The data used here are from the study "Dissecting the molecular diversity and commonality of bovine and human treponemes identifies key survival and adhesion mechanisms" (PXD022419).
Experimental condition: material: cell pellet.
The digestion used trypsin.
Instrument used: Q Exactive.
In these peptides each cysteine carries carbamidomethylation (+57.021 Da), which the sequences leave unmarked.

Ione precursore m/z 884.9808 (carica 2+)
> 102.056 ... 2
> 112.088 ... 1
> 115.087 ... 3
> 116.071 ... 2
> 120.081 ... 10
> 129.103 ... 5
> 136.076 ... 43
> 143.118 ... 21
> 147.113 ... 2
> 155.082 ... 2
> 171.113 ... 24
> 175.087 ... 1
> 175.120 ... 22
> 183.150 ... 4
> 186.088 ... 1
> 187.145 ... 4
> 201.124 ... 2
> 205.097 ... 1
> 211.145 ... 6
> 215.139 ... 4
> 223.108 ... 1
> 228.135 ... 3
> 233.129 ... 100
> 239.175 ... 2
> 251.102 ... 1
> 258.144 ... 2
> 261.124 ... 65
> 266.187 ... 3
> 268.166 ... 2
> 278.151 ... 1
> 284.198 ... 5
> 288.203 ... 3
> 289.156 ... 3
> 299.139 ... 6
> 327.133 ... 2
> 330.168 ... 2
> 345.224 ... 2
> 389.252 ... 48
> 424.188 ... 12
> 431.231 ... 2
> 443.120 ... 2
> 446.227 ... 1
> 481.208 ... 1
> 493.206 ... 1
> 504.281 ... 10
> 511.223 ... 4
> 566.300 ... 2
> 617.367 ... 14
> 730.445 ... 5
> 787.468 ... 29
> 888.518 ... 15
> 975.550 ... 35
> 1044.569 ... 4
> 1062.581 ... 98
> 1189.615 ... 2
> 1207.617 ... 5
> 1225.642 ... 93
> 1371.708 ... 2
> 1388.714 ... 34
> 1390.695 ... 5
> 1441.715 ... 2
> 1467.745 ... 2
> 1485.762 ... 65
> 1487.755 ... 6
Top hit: GLLPYYSSTGIIDTLR
Est. probability: 99%
Modifications: none | Error: +3.6 ppm | Intensity explained: 91% | Order not fixed by the main ion series: G1-L2
Ion assignments: imm. R-NH3 at 112.09, imm. Y at 136.08, a2 at 143.12, b2 at 171.11, y1 at 175.12, internal-LP-CO at 183.15, internal-TL-CO at 187.15, internal-LP at 211.15, internal-TL at 215.14, internal-YS-CO at 223.11, internal-PY-CO at 233.13, internal-YS at 251.10, internal-PY at 261.12, b3-H2O at 266.19, b3 at 284.20, y2 at 288.20, internal-YY-CO at 299.14, internal-YY at 327.13, internal-IDT at 330.17, y3 at 389.25, internal-PYY at 424.19, y4 at 504.28, internal-PYYS at 511.22, y5 at 617.37, y6 at 730.45, y7 at 787.47, y8 at 888.52, y9 at 975.55, y10-H2O at 1044.57, y10 at 1062.58, y11 at 1225.64, y12 at 1388.71, y13-H2O at 1467.75, y13 at 1485.76